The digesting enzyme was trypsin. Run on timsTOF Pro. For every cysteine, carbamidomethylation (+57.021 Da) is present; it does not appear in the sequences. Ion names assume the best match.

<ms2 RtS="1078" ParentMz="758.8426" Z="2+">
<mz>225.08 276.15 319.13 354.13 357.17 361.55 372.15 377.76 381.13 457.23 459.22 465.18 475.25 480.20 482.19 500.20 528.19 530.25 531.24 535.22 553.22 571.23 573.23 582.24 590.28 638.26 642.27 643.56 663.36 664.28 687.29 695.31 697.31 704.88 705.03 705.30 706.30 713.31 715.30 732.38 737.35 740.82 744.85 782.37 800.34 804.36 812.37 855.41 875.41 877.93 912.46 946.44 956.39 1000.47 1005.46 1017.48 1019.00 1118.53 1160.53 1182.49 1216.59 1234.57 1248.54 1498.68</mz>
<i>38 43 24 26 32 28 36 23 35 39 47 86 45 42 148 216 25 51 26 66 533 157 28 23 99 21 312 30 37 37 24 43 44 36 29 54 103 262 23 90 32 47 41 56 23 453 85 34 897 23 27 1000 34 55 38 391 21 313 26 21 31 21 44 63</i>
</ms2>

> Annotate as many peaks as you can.
y2 at 276.15, int AAVD at 357.17, y4 at 475.25, b5-H2O at 482.19, b5 at 500.20, b6-H2O at 553.22, b6 at 571.23, y5 at 590.28, b7 at 642.27, y6-H2O at 687.29, b8-H2O at 695.31, y6 at 705.30, b8 at 713.31, y7 at 804.36, b9 at 812.37, y8 at 875.41, y9 at 946.44, y10-NH3 at 1000.47, y10 at 1017.48, y11 at 1118.53

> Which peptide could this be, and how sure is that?
(-17.03)-QASETAAAVDDQAEK (very high, 99%)

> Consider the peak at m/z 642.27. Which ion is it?
The peak at m/z 642.27 is the ion b7, which here means the first 7 residues (QASETAA), charge 1+.